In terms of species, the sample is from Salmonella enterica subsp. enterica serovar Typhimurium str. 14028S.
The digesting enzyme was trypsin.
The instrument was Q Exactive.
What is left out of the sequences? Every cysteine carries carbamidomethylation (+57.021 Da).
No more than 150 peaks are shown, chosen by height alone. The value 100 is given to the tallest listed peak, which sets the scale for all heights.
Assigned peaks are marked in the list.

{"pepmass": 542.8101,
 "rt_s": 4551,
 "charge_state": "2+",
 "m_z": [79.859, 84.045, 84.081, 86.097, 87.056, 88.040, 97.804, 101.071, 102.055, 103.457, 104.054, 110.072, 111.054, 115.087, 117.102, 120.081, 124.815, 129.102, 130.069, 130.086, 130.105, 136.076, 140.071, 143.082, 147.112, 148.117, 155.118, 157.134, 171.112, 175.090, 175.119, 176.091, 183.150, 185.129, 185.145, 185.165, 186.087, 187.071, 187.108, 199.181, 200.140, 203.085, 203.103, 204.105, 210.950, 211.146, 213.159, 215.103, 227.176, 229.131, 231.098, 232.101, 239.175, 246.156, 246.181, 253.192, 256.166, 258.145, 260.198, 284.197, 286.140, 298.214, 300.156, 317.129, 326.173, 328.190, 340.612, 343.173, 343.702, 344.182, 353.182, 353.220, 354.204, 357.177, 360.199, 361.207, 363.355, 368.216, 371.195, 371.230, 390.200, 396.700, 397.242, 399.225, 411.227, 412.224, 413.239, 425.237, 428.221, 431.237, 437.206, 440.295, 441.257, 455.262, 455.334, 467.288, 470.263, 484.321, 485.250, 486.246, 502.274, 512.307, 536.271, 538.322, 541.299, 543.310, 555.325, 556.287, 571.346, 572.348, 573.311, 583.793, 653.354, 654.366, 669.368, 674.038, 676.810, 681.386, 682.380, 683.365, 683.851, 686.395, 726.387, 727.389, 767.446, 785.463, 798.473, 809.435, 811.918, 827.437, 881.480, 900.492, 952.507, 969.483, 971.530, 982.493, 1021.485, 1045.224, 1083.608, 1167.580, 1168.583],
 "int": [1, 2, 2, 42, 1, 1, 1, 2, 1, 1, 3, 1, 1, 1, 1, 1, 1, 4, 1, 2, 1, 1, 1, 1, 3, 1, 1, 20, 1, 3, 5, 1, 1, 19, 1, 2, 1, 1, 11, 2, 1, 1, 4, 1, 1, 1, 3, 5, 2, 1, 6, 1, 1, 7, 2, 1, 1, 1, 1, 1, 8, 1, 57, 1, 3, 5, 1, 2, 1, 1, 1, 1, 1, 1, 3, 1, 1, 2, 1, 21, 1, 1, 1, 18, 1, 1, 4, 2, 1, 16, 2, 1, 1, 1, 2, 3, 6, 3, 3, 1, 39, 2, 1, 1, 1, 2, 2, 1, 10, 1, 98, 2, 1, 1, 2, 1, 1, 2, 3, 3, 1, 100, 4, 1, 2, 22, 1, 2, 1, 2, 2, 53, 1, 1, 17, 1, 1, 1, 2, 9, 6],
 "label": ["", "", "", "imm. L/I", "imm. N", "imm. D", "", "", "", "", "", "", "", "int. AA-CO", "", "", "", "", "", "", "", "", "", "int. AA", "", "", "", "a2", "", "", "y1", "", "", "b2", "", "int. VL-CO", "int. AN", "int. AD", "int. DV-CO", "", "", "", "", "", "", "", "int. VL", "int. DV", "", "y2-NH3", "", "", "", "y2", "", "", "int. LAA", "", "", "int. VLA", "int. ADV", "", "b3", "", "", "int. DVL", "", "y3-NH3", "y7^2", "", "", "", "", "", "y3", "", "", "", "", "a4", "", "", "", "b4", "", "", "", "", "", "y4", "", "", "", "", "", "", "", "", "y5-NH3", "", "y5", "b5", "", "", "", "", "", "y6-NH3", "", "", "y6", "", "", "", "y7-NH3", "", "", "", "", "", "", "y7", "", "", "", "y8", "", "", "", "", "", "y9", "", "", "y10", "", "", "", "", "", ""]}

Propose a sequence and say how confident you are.
LADVLAAANAR
Chance of being right: 0.99
Next best: -